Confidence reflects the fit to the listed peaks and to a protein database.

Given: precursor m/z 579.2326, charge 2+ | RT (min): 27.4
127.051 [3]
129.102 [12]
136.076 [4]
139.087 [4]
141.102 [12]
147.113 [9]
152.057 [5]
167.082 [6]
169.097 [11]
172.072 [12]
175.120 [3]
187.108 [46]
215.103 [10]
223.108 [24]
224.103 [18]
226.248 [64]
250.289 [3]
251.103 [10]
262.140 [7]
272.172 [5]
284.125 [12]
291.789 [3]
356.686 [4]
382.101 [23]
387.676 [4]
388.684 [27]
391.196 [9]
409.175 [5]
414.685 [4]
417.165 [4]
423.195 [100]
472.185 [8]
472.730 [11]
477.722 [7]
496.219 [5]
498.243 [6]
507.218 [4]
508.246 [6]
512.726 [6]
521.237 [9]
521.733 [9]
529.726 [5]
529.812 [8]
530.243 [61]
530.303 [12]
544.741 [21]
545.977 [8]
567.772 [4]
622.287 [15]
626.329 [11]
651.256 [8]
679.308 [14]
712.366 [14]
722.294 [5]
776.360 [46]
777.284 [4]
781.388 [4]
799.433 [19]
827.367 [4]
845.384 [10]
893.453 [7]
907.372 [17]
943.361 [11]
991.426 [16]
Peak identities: 147.113 -> y1 | 262.140 -> y2 | 409.175 -> y3 | 508.246 -> y4 | 622.287 -> y5 | 679.308 -> y6 | 776.360 -> y7 | 388.684 -> y7++ | 943.361 -> y8 | 472.185 -> y8++ | 215.103 -> b2 | 382.101 -> b3 | 129.102 -> y1-H2O | 712.366 -> y7-CH4SO | 356.686 -> y7-CH4SO++ | 845.384 -> y8-H3PO4 | 423.195 -> y8-H3PO4++ | 472.730 -> y9-H3PO4++ | 284.125 -> b3-H3PO4 | 187.108 -> a2 | 530.243 -> prec-H3PO4++ | 172.072 -> internal GN
Sequence: DVS(+79.97)PGNVM(+15.99)DK
Posterior probability: 0.99
PTMs: phosphorylation on S3 and oxidation on M8
Bond coverage: 8 of 9
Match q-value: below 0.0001
Order not shown by the fragments: D1-V2

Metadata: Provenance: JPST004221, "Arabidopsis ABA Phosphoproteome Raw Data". Sample origin: Arabidopsis thaliana. Protease for the digest: trypsin. MS instrument: Q Exactive | fragmentation: HCD.